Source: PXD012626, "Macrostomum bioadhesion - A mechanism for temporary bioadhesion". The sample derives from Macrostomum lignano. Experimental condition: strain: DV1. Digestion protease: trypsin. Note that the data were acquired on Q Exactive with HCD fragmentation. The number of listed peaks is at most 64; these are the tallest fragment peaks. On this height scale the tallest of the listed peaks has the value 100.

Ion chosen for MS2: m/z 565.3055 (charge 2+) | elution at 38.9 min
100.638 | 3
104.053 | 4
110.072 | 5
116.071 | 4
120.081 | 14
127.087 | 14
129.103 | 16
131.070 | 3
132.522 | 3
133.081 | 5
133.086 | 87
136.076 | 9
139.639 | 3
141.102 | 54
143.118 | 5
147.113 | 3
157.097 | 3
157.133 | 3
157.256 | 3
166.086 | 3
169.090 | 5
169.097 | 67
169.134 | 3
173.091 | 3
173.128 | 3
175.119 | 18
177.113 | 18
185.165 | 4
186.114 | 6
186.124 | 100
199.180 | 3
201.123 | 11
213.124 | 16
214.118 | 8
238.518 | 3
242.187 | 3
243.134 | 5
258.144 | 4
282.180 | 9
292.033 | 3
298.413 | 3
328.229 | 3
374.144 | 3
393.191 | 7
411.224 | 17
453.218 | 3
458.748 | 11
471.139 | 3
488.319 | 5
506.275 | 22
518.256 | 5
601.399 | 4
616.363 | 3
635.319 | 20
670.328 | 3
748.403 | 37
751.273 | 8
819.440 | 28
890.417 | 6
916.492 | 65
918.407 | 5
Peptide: NVPALEISMR (confidence 99%)
Elemental formula: C48H84N14O15S
Intensity explained: 61%
Precursor neutral mass: 1128.596 Da
Residues the ladder does not order: N1-V2, S8-M9
Peak labels: y1 at 175.119; y3 at 393.191; y4 at 506.275; y5 at 635.319; y6 at 748.403; y7 at 819.440; y8 at 916.492; y8++ at 458.748; b2 at 214.118; a2 at 186.124; internal-PA-CO at 141.102; internal-PA at 169.097; internal-IS-CO at 173.128; internal-IS at 201.123; internal-LE at 243.134; internal-PAL at 282.180; internal-PALE at 411.224; immonium M at 104.053